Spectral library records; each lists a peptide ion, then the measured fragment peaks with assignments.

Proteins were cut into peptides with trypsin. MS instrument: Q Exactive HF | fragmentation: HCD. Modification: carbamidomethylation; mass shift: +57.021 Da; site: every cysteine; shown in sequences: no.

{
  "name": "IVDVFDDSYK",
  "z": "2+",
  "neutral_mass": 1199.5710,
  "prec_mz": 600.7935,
  "masses": [101.071,110.071,120.081,120.826,129.102,130.065,136.076,141.102,147.113,169.097,173.128,175.118,185.165,186.124,187.108,197.127,201.123,207.113,208.903,208.927,213.160,214.117,215.102,215.137,216.097,224.231,235.107,248.072,262.118,302.066,302.107,303.202,310.174,322.140,328.187,346.174,397.206,399.259,426.234,427.252,431.263,450.245,454.229,512.236,529.302,542.238,574.329,582.321,627.259,646.832,682.347,702.384,718.364,774.329,784.387,840.482,873.394,912.455,929.500,940.493,986.553,988.200,988.425,1054.539,1058.551,1059.555,1087.492],
  "heights": [2.6,2.7,29.2,2.3,5.6,10.3,22.3,3.4,5.1,5.2,11.6,9.5,100.0,21.6,8.8,3.3,9.0,9.3,17.4,8.1,31.2,4.5,5.1,3.7,3.0,2.4,5.3,2.9,3.2,4.2,6.9,9.5,4.3,3.2,27.8,2.6,12.0,3.8,7.9,3.1,3.2,2.7,18.1,9.9,4.6,2.7,8.6,11.6,11.5,3.5,3.5,9.0,3.8,36.7,2.5,3.1,19.6,4.0,10.1,5.4,9.0,3.8,95.7,2.9,3.5,3.6,21.6],
  "annotation": ["","","immonium F","","y1-18","","immonium Y","","y1","","","","a2","","int VD-28","","","","","","b2","","int VD","","","","","","","","","","y2","","b3","","y3","a4","","b4","","","","y4","","","b5","","y5","","","","","y6","","","y7","","","","","","y8","","","","y9"]
}
Certainty: 99%

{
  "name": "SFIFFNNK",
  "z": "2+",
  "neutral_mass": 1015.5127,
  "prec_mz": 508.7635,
  "masses": [120.081,129.102,137.451,155.118,162.091,175.119,183.113,183.468,200.139,207.113,228.135,233.129,233.165,235.108,261.124,261.158,302.070,302.113,302.942,341.146,348.279,358.169,361.197,375.198,395.249,417.220,430.305,502.303,505.241,522.269,529.375,530.302,669.336,670.331,692.426,782.419,789.487],
  "heights": [27.5,13.1,2.7,4.3,3.4,4.8,12.0,3.0,72.5,100.0,13.9,3.9,14.1,42.8,4.5,15.8,13.1,7.5,2.8,4.6,2.5,4.5,3.8,10.5,11.5,6.3,4.4,4.7,3.1,28.7,5.7,11.2,39.6,4.2,6.4,25.5,47.7],
  "annotation": ["immonium F","y1-18","","","","","","","","a2","","","","b2","","y2","","","","","","y3-17","","y3","","","","","y4-17","y4","","","y5","","","y6",""]
}
Certainty: 99%

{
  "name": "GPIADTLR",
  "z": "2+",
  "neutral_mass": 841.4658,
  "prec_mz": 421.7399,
  "masses": [101.071,110.071,120.081,127.087,128.071,128.276,129.102,129.355,130.086,136.076,141.102,143.118,147.112,155.081,155.093,157.133,169.097,173.129,175.119,183.149,186.123,191.082,193.000,193.097,199.179,200.034,201.124,203.102,210.025,210.133,211.144,214.119,240.098,240.170,243.809,268.164,271.175,276.166,288.202,302.082,308.124,311.207,317.159,339.204,372.723,389.250,392.172,393.227,394.170,413.222,426.070,439.844,447.223,504.279,534.256,546.296,555.229,575.211,575.315,575.396,653.354,688.398,825.432],
  "heights": [1.5,5.7,7.5,61.5,1.6,1.1,7.4,1.1,2.0,21.3,1.9,1.2,6.0,76.8,1.5,4.6,2.4,3.9,15.7,9.9,5.5,2.9,2.1,5.9,1.4,1.5,2.4,1.5,5.3,5.9,1.8,1.3,1.2,14.7,1.2,11.6,1.5,1.9,1.9,2.9,1.7,2.8,2.4,1.3,1.5,27.0,1.5,7.5,1.4,5.2,1.3,1.5,1.7,32.3,2.0,4.7,1.7,2.6,100.0,1.4,1.3,50.5,1.8],
  "annotation": ["","","","a2","","","","","","","","","","b2","","","","","y1","int PI-28","","","","","","","","","","","int PI","","","a3","","b3","y2-17","","y2","","","a4","","b4","","y3","","y7^2","","parent-17^2","","","","y4","","","","","y5","","","y6",""]
}
Certainty: 99%

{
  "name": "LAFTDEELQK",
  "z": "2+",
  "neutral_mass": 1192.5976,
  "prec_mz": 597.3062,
  "masses": [100.088,107.649,118.966,120.081,147.112,155.357,157.134,164.107,175.119,176.107,185.128,194.117,196.133,201.099,206.494,208.866,212.129,221.128,230.140,248.149,249.123,261.160,275.172,291.169,302.103,309.178,358.150,375.177,376.182,377.192,430.914,459.717,496.239,517.295,554.760,555.265,569.766,578.771,579.277,579.791,646.340,692.338,733.338,761.366,763.352,781.358,820.366,862.416,863.408,917.422,918.432,1009.485,1080.517],
  "heights": [6.4,4.0,4.4,92.1,6.5,4.1,61.0,6.6,10.6,7.2,53.2,6.0,5.7,5.4,4.1,51.0,9.8,17.4,55.6,6.9,7.0,17.5,5.7,8.3,19.2,7.7,22.6,24.2,25.6,100.0,5.2,6.3,7.2,5.0,53.2,73.1,28.9,9.1,30.9,5.7,19.8,7.8,38.3,40.7,17.2,6.4,9.1,65.7,16.3,18.1,21.4,57.5,24.1],
  "annotation": ["","","","immonium F","y1","","a2","","","","b2","","","","","","","","","","","","y2","","","","","","","","","","y8-18^2","y4","","","","","","","y5","","","y6","","","","y7","","","","y8","y9"]
}
Certainty: 99%

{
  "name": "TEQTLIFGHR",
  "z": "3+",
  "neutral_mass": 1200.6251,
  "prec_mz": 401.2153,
  "masses": [100.076,101.072,102.055,105.381,110.061,110.902,120.081,127.087,129.102,136.076,140.071,143.118,145.097,156.594,168.065,171.112,173.092,173.129,175.119,183.149,184.108,185.091,187.146,199.180,203.102,211.144,212.103,213.086,215.139,219.560,223.108,223.591,225.995,227.177,230.114,231.098,240.098,251.102,255.144,258.108,258.638,272.172,279.969,302.056,302.096,312.177,315.192,323.909,325.186,340.909,341.146,359.156,365.715,369.200,403.213,419.240,436.225,442.193,460.202,469.851,472.288,477.270,516.267,532.324,550.279,555.281,573.291,601.330,629.374,678.770,710.863,742.438,843.480,897.117,1025.544],
  "heights": [14.3,9.0,3.8,2.7,2.9,2.4,40.7,3.7,3.3,16.1,19.0,4.9,25.7,2.8,4.0,2.4,20.4,13.7,36.5,53.7,2.7,5.2,7.9,3.6,39.9,23.1,10.2,2.7,4.7,2.5,72.7,2.8,9.4,3.1,4.6,20.6,4.4,5.9,14.3,3.0,4.7,20.4,22.9,4.5,22.7,6.0,95.8,11.4,3.5,5.6,5.2,3.9,2.5,54.2,10.9,87.2,2.5,12.5,12.5,3.0,3.5,10.7,94.8,41.6,60.6,10.2,3.9,2.8,100.0,2.6,2.7,15.5,5.8,2.5,2.8],
  "annotation": ["","immonium Q","immonium E","","","","immonium F","","","","","","","y2^2","","","","","y1","","","","","","a2","","","b2-18","","","","","","","","b2","","","","","y4^2","","","","","y2","","","","","b3-18","b3","","y3","","","","b4-18","b4","","","y8-18^2","y4","","","b5-18","b5","","","","","y6","y7","",""]
}
Certainty: 99%